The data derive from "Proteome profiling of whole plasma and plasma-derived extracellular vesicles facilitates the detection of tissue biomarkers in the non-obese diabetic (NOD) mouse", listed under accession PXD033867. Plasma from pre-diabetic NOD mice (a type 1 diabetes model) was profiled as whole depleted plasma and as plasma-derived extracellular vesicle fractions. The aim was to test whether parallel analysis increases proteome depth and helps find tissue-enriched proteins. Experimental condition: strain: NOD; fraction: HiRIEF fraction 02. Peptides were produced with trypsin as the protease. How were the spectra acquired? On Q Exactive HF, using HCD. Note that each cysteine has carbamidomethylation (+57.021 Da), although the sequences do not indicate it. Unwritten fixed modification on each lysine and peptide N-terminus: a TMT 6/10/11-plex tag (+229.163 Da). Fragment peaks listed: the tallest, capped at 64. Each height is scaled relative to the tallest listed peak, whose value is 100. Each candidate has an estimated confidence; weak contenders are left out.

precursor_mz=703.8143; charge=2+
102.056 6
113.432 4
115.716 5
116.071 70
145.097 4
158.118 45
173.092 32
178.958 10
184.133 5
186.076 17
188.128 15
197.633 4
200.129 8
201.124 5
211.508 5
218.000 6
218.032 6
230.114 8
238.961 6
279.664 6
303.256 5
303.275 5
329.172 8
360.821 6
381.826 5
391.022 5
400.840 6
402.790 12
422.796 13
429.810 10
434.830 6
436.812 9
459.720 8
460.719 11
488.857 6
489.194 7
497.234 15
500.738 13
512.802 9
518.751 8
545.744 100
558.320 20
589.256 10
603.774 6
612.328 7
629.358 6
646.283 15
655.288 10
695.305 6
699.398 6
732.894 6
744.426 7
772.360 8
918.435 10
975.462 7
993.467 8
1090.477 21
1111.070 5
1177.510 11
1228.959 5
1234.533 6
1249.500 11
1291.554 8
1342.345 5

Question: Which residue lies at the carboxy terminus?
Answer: Proline, symbol P.

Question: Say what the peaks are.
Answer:
imm(E)	102.056
y1	116.071
y2	173.092
y3	230.114
b6++	459.720
y6	489.194
b8++	545.744
b3	558.320
b9++	589.256
b4-NH3	612.328
b4	629.358
b11++	646.283
parent-NH3++	695.305
b5-NH3	772.360
b6	918.435
b8	1090.477
b9	1177.510
b10	1234.533
b11	1291.554

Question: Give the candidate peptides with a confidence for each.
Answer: RGDACEGDSGGP
P(correct): 0.99